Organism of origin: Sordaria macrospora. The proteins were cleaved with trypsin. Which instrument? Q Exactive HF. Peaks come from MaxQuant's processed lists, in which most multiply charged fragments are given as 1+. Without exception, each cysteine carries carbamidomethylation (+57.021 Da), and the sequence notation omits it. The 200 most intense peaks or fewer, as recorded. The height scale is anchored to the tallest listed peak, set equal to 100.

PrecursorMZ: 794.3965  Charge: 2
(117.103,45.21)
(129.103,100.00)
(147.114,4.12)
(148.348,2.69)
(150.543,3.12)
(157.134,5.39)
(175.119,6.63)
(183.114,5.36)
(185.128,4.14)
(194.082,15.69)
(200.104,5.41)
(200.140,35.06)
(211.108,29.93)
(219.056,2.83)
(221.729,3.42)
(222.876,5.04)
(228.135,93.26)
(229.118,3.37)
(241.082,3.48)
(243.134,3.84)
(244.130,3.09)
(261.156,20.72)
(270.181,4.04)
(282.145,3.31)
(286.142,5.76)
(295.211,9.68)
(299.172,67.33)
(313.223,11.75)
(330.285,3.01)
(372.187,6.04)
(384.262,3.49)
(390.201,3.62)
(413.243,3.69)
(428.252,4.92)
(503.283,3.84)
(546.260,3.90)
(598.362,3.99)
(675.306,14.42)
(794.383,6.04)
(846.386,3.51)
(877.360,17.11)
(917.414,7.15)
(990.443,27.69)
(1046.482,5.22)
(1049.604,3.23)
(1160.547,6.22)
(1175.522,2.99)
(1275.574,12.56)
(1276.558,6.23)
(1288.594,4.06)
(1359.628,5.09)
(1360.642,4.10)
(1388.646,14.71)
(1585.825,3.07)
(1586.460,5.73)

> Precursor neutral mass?
The value is 1586.778 Da, the product of (m/z − 1.00728) and 2.

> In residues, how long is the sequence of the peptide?
Residues: 14.

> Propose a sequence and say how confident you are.
1) AKLDGILSDEENQR: 0.90

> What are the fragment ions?
mz,ion
200.14,b2
990.44,y8
877.36,y7
1388.65,y12
675.31,y5
1275.57,y11
313.22,b3
295.21,b3-18
175.12,y1
1160.55,y10
183.11,b2-17
428.25,b4
598.36,b6
546.26,y4

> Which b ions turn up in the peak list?
b2, b3, b4 and b6.

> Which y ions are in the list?
y1, y4, y5, y7, y8, y10, y11 and y12.

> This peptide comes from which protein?
N-acetyltransferase domain-containing protein (SMACR_04641, A0A8S8ZBM8), residues 77 to 90.

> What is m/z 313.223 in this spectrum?
Peak at m/z 313.223, assigned b3: the first 3 residues (AKL), charge 1+.